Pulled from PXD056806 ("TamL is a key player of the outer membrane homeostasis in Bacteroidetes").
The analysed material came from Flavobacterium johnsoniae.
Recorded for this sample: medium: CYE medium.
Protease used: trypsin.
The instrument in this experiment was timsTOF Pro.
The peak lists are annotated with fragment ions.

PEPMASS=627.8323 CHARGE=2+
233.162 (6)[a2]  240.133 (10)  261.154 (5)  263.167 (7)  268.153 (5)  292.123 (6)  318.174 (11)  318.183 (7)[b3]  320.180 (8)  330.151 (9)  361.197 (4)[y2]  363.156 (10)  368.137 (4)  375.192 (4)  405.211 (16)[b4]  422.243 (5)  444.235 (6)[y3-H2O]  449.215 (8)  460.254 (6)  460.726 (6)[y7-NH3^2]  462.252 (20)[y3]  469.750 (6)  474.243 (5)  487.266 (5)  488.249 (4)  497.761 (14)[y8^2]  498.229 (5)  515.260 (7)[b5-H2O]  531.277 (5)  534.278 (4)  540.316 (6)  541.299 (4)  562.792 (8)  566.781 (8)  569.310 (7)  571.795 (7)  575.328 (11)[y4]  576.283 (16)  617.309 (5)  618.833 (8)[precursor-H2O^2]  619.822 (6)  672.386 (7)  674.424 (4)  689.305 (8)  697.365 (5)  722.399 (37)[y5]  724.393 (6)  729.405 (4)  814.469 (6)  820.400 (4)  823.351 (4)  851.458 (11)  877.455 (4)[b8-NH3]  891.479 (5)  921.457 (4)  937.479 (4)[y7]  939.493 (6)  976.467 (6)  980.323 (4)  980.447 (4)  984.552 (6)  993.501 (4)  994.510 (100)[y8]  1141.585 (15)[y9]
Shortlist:
- LFGSQFLTWR (99%)
Modifications: none
Chemical formula: C61H87N15O14
Error: -4.5 ppm
Explained intensity: 47%
Cleavages seen: 8 of 9
Cleavage: one end was not made by the enzyme
Order not fixed by the main ion series: W9-R10